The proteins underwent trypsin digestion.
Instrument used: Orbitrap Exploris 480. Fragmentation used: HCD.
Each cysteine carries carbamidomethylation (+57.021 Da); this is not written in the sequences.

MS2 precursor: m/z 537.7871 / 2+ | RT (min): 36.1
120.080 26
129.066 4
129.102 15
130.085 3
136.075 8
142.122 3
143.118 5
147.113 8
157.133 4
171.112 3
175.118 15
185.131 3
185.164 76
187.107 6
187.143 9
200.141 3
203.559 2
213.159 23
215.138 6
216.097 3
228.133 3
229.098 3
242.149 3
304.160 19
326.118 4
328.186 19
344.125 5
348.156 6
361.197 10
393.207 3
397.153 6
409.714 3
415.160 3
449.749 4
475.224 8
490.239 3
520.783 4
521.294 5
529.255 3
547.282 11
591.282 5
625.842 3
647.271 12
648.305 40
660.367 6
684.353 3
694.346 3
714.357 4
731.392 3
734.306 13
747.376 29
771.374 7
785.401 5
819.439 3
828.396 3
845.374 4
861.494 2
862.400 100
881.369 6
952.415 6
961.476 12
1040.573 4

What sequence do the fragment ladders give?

The neutral mass is 1073.560 Da for the 2+ precursor at m/z 537.7871.

Start at 19.018 (water plus a proton) and follow the y series from the C-terminus:
y1 175.118: +156.100 = R
y2 361.197: +186.079 = W
y3 490.239: +129.042 = E
y4 591.282: +101.043 = T
y5 648.305: +57.023 = G
y6 747.376: +99.071 = V
y7 862.400: +115.024 = D
y8 961.476: +99.076 = V
Delta mass, final y ion to intact peptide (MH+): 113.09 = L/I

b ladder from the N-terminus, baseline proton = 1.007:
b2 213.159: +212.152 = a gap that may be L/I + V (this step gives no order)
b3 328.186: +115.027 = D
b(n) 714.357: +386.171 = a stretch that the mass alone does not identify
Subtract the last b ion from the whole peptide (MH+, less water): 342.20 = a gap that may be R + W (this step gives no order)

Peptide: LVDVGTEWR | calculated mass: 1073.551 Da. Note that the steps do not separate L from I.

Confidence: 0.90
Peak annotations:
mz,ion
175.118,y1
185.164,a2
213.159,b2
328.186,b3
361.197,y2
490.239,y3
591.282,y4
648.305,y5
714.357,b7
747.376,y6
845.374,y7-NH3
862.400,y7
961.476,y8